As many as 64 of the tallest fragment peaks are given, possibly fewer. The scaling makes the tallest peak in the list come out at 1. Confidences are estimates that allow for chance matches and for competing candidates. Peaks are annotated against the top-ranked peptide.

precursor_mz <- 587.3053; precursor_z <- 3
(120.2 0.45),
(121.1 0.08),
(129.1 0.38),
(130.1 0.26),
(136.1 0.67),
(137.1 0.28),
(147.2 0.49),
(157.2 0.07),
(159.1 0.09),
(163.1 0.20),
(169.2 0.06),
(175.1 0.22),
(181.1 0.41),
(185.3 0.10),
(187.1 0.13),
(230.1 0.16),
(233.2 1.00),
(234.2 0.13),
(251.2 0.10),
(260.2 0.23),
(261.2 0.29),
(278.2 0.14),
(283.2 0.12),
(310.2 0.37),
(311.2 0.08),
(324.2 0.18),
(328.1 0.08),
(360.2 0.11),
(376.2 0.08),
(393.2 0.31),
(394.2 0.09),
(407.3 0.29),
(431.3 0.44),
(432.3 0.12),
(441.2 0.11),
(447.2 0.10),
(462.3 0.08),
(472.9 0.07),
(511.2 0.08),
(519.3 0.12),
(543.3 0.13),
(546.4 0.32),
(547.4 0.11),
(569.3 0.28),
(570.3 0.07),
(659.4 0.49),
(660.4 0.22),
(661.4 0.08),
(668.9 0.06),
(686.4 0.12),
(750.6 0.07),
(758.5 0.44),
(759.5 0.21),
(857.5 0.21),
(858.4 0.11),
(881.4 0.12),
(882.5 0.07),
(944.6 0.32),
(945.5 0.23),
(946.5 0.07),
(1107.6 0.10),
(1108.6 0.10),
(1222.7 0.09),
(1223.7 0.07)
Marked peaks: 175.1 [y1 +R]; 360.2 [y3 +GK]; 431.3 [y4 +A]; 546.4 [y5 +D]; 659.4 [y6 +L]; 758.5 [y7 +V]; 857.5 [y8 +V]; 944.6 [y9 +S]; 472.9 [y9++]; 1107.6 [y10 +Y]; 1222.7 [y11 +D]; 668.9 [y12++ +N]; 750.6 [y13++ +Y]; 261.2 [b2 +LF]; 157.2 [y1-H2O]; 233.2 [a2]; 120.2 [immonium F]; 136.1 [immonium Y]; 432.3 [y4 13C]; 547.4 [y5 13C]; 660.4 [y6 13C]; 759.5 [y7 13C]; 858.4 [y8 13C]; 945.5 [y9 13C]; 1223.7 [y11 13C]
Likeliest peptide: LFYNDYSVVLDAGKR, probability 0.99
Mods: none
Chemical formula: C81H122N20O24
Share of listed intensity explained: 50%
Observed mass: 1758.894 Da

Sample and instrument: Sample: Flavobacterium sp. 316. Digestion of the proteins employed trypsin. Recorded on Orbitrap Fusion ETD. Fragment m/z values are accurate only to about 0.5.